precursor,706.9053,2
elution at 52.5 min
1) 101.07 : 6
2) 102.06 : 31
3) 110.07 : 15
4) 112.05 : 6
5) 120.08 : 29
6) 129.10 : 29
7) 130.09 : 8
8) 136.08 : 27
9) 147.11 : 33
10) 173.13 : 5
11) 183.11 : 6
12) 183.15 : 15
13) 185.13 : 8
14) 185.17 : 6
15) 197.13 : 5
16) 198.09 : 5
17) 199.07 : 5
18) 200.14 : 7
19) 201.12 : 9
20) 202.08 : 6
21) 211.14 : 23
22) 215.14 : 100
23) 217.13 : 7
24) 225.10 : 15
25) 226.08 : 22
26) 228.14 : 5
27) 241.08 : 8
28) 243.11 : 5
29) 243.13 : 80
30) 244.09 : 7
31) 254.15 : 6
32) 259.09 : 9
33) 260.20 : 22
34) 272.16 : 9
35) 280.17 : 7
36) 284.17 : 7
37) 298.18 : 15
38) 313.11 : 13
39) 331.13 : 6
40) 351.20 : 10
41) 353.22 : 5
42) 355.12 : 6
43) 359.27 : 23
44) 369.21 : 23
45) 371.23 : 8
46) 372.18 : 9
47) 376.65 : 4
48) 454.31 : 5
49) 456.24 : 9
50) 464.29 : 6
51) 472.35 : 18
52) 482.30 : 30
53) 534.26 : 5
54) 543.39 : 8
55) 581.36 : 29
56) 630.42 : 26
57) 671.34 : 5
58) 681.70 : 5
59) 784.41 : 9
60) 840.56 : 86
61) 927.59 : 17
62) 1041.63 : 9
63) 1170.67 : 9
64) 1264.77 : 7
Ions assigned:
- 147.11: y1
- 260.20: y2
- 359.27: y3
- 472.35: y4
- 543.39: y5
- 630.42: y6
- 840.56: y8
- 927.59: y9
- 1041.63: y10
- 1170.67: y11
- 243.13: b2
- 372.18: b3
- 129.10: y1-H2O
- 130.09: y1-NH3
- 215.14: a2
- 173.13: int. LS-CO
- 183.11: int. LS-H2O
- 183.15: int. PL-CO
- 185.13: int. AI
- 201.12: int. LS
- 202.08: int. NS
- 211.14: int. PL
- 226.08: int. EN-H2O
- 241.08: int. EE-H2O
- 244.09: int. EN
- 254.15: int. LSA-H2O
- 259.09: int. EE
- 272.16: int. LSA
- 280.17: int. SPL-H2O
- 298.18: int. SPL
- 313.11: int. ENS-H2O
- 331.13: int. ENS
- 369.21: int. PLSA
- 371.23: int. SAIV
- 482.30: int. PLSAI
- 581.36: int. PLSAIV
- 102.06: immonium E
Candidate peptides:
* LEENSPLSAIVIK 99%
Modifications: none; Molecular formula: C63H109N15O21; Precursor mass error: +2.7 ppm; Share of listed intensity explained: 77%; Bond coverage: 10 of 12; Protein: Elongation factor G (TPE_1984, S6A120)

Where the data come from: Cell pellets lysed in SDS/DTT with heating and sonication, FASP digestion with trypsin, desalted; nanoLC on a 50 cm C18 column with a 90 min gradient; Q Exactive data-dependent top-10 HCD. Recorded for this sample: organism: Treponema pedis; material: cell pellet. Cleaved with trypsin. The instrument was Q Exactive.